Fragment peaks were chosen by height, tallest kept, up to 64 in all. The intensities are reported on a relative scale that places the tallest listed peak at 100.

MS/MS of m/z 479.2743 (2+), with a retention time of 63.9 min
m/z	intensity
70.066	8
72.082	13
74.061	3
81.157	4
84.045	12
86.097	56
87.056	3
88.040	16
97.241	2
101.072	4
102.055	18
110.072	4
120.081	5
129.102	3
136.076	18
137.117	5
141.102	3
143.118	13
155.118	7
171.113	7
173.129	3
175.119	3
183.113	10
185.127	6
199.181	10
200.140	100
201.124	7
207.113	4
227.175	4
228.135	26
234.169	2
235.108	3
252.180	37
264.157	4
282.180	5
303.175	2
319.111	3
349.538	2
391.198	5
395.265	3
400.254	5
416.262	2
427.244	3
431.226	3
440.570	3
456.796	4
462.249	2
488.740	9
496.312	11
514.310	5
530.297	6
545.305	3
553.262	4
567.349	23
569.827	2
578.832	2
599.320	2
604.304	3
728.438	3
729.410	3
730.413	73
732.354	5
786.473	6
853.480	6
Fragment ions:
ion	m/z
y1 +R[+10.0083]	185.13
y2 +P	282.18
y3 +L	395.27
y4 +T	496.31
y5 +A	567.35
y6 +Y	730.41
b2 +NI	228.14
b3 +Y	391.20
a1	87.06
a2	200.14
internal YA-CO	207.11
internal YA	235.11
immonium P	70.07
immonium T	74.06
immonium L/I	86.10
immonium Y	136.08
Best match: NIYATLPR[+10.0083]
Estimated probability: 99%
Explained intensity: 55%
Measured neutral mass: 956.534 Da
Residues the ladder does not order: N1-I2

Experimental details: The sample is from Drosophila melanogaster. Experimental condition: strain: S2R+; material: cells; silac mix: Hakai knockdown (heavy) vs lacZ control knockdown (light), forward. The proteins were cleaved with trypsin. MS2 spectra: HCD, acquired on Q Exactive Plus.